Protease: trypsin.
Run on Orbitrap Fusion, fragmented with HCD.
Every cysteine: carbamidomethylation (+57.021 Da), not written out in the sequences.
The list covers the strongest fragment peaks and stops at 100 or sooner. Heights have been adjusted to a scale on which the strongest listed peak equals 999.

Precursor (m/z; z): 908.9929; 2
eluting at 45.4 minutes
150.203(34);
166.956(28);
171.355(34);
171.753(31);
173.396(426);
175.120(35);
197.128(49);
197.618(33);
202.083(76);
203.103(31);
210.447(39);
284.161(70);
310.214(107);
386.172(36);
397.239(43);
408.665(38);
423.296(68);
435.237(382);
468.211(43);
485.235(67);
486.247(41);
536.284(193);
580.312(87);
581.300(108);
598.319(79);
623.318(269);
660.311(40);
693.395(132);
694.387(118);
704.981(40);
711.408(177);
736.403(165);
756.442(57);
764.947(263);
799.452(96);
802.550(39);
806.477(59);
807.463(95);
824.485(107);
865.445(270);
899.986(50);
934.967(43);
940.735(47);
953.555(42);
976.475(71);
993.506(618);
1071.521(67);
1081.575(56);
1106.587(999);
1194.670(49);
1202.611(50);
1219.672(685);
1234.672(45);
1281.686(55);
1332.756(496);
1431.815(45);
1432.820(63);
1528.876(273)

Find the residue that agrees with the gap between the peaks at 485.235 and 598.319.
Gap of 113.084 observed, consistent with residue mass 113.084 for leucine or isoleucine (L/I).

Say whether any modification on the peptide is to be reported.
No.

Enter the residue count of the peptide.
It contains 16 residues.

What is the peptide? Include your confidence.
SNSPVLLLQELSTPYR
Match confidence: firm, 99%

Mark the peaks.
175.120 (y1), 197.128 (internal-PV), 202.083 (b2), 284.161 (internal-SPV), 310.214 (internal-PVL), 386.172 (b4), 423.296 (internal-PVLL), 435.237 (y3), 468.211 (b5-NH3), 485.235 (b5), 536.284 (y4), 580.312 (b6-H2O), 581.300 (b6-NH3), 598.319 (b6), 623.318 (y5), 693.395 (b7-H2O), 694.387 (b7-NH3), 711.408 (b7), 736.403 (y6), 756.442 (y13-NH3++), 764.947 (y13++), 799.452 (y14-H2O++), 806.477 (b8-H2O), 807.463 (b8-NH3), 824.485 (b8), 865.445 (y7), 899.986 (p-H2O++), 976.475 (y8-NH3), 993.506 (y8), 1081.575 (b10), 1106.587 (y9), 1194.670 (b11), 1219.672 (y10), 1281.686 (b12), 1332.756 (y11), 1431.815 (y12), 1432.820 (y12 iso1), 1528.876 (y13)

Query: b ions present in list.
b2, b4, b5, b6, b7, b8, b10, b11 and b12.

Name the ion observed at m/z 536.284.
m/z 536.284, ion y4, the last 4 residues (TPYR), charge 1+.

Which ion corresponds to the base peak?
The annotation at m/z 1106.587 is y9, which stands for the last 9 residues (LQELSTPYR), charge 1+.

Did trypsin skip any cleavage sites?
Count: 0.